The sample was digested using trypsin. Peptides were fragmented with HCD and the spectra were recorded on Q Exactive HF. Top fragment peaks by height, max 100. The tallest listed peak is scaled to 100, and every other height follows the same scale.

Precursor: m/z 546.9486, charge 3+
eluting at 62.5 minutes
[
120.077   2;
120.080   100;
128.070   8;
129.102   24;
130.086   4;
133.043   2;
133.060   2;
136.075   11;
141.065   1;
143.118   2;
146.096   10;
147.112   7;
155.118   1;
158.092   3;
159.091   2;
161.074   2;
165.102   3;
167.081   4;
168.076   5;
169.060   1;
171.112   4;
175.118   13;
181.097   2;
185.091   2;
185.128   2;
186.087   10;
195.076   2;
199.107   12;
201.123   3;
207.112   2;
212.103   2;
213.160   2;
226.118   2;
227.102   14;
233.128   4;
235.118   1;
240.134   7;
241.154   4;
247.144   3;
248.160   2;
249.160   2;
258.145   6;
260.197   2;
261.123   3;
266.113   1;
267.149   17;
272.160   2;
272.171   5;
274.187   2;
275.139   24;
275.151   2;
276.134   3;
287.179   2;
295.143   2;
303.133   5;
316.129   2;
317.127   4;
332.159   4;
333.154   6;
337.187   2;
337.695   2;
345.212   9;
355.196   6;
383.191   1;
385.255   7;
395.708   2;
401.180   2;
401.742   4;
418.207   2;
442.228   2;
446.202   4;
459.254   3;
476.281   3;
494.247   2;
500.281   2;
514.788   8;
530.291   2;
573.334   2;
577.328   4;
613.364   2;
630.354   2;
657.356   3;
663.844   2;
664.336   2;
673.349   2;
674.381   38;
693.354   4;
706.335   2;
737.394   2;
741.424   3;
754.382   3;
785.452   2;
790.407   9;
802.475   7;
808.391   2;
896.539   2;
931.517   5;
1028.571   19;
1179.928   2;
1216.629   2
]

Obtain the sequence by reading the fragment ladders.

The precursor at m/z 546.9486, charge 3+, has a neutral mass of 1637.824 Da.

y ladder as read from the C-terminus, with water plus a proton (19.018) as the base:
y1 175.118: +156.100 = R
y2 274.187: +99.069 = V
y4 476.281: +202.094 = tentatively A + M, or T + T, order unknown
y5 577.328: +101.047 = T
y6 674.381: +97.053 = P
y7 802.475: +128.094 = K
y8 931.517: +129.042 = E
y9 1028.571: +97.054 = P
y11 1216.629: +188.058 = tentatively G + M, order unknown
Last y ion to whole peptide (MH+): 422.20 = residues left unassigned

Result: {422.20}{188.058}PEKPT{202.094}VR, incomplete where a mass is shown.

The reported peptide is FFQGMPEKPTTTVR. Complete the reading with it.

FFQ accounts for the 422.20 gap (calc. 422.195).
GM accounts for the 188.058 gap (calc. 188.062).
TT accounts for the 202.094 gap (calc. 202.095).
Calculated mass 1637.824 Da; observed 1637.824 Da.

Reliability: almost certain
Peak identities: 175.118 = y1 +R | 274.187 = y2 +V | 476.281 = y4 +TT | 577.328 = y5 +T | 674.381 = y6 +P | 337.695 = y6++ | 802.475 = y7 +K | 401.742 = y7++ | 931.517 = y8 +E | 1028.571 = y9 +P | 514.788 = y9++ | 1216.629 = y11 +GM | 295.143 = b2 +FF | 158.092 = y1-NH3 | 459.254 = y4-NH3 | 657.356 = y6-NH3 | 785.452 = y7-NH3 | 663.844 = y12-H2O++ | 664.336 = y12-NH3++ | 267.149 = a2 | 171.112 = PT-CO internal | 181.097 = PT-H2O internal | 186.087 = QG internal | 199.107 = PT internal | 201.123 = TV internal | 227.102 = PE internal | 240.134 = EK-H2O internal | 258.145 = EK internal | 276.134 = FQ internal | 317.127 = QGM internal | 333.154 = FQG internal | 337.187 = PEK-H2O internal | 355.196 = PEK internal | 120.080 = imm. F